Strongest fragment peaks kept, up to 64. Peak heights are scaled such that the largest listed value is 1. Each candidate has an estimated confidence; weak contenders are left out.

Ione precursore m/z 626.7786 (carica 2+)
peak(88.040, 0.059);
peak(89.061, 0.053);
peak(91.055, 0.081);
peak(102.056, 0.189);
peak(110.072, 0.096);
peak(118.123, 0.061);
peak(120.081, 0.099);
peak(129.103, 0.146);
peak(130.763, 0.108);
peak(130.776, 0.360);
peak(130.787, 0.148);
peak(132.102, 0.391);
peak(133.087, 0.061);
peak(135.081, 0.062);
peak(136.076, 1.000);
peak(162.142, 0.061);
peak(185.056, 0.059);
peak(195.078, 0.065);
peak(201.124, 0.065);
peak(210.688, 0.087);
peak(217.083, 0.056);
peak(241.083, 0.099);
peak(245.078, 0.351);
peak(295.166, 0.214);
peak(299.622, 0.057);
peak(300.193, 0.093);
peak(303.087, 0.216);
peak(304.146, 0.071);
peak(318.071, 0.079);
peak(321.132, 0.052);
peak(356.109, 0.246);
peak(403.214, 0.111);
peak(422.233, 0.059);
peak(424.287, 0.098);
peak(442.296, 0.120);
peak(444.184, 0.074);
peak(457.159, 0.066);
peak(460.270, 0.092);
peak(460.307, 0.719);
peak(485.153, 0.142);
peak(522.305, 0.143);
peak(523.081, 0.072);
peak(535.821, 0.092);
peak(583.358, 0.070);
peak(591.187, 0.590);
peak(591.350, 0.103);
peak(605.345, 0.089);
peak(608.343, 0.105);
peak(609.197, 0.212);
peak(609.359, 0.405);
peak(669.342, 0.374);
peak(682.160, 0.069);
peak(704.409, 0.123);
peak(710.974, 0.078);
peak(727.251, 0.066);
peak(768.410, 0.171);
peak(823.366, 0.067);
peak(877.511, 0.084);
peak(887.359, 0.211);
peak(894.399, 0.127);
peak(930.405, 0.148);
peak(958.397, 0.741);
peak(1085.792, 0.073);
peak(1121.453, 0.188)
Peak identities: 132.102: y(1), 295.166: y(2), 522.305: y(4), 669.342: y(5), 768.410: y(6), 241.083: b(2), 356.109: b(3), 485.153: b(4), 887.359: b(7), 444.184: b(7)^2, 958.397: b(8), 1121.453: b(9), 605.345: y(5)-CH4SO, 704.409: y(6)-CH4SO, 823.366: b(7)-CH4SO, 894.399: b(8)-CH4SO, 457.159: a(4), 930.405: a(8), 403.214: int. VM(+15.99)R, 88.040: immonium D, 102.056: immonium E, 136.076: immonium Y
ID: (-17.03)-QEDEVM(+15.99)RAYL
Confidence: very high, 99%
Elemental formula: C53H81N13O20S; Monoisotopic mass: 1251.5442 Da; Backbone bonds with an ion: 8 of 9; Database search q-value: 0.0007; Species: Homo sapiens; Observed mass: 1251.543 Da

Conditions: The biological source of the sample is Homo sapiens. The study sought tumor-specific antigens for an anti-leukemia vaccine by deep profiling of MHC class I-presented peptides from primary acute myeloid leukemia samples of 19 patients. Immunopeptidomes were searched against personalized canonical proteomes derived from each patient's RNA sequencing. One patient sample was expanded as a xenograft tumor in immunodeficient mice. Sample details: material: leukemic blasts; clinical group: acute myeloid leukemia; extract: MHC class I peptides. Sample preparation did not include digestion with a protease. The experiment used Q Exactive HF as its mass spectrometer.